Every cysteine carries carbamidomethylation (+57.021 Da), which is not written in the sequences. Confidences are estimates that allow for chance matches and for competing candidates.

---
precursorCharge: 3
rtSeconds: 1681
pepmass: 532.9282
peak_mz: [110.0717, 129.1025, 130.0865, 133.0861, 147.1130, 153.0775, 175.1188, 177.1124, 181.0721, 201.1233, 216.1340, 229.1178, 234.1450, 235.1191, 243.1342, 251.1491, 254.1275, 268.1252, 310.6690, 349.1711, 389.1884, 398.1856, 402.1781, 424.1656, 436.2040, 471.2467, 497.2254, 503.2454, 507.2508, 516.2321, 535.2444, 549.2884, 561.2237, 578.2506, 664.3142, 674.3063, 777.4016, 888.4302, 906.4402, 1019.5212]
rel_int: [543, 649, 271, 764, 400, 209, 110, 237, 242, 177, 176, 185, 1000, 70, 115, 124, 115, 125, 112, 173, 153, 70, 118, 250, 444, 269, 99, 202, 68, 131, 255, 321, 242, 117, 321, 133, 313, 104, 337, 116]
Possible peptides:
  [Carbamyl]-HLM[Oxidation]HLELDISDSK (0.25)
Fragment matches:
m/z 110.0717: imm H
m/z 129.1025: y1-18
m/z 130.0865: y1-17
m/z 147.1130: y1
m/z 153.0775: a1
m/z 181.0721: b1
m/z 201.1233: int(IS)
m/z 216.1340: y2-18
m/z 229.1178: int(LD)
m/z 234.1450: y2
m/z 243.1342: int(LE)
m/z 251.1491: int(HL)
m/z 349.1711: y3
m/z 398.1856: int(LM[Oxidation]H)
m/z 436.2040: y4
m/z 471.2467: int(LELD)
m/z 549.2884: y5
m/z 578.2506: b4
m/z 664.3142: y6
m/z 777.4016: y7
m/z 888.4302: y8-18
m/z 906.4402: y8
m/z 1019.5212: y9

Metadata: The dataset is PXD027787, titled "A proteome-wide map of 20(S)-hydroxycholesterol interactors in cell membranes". Derived from Mus musculus. Conditions of this sample: strain: NIH3T3; material: cell lysate; extract: biotinylated 20(S)-hydroxycholesterol probe pulldown. Protease: trypsin. Method used for fragmentation: HCD.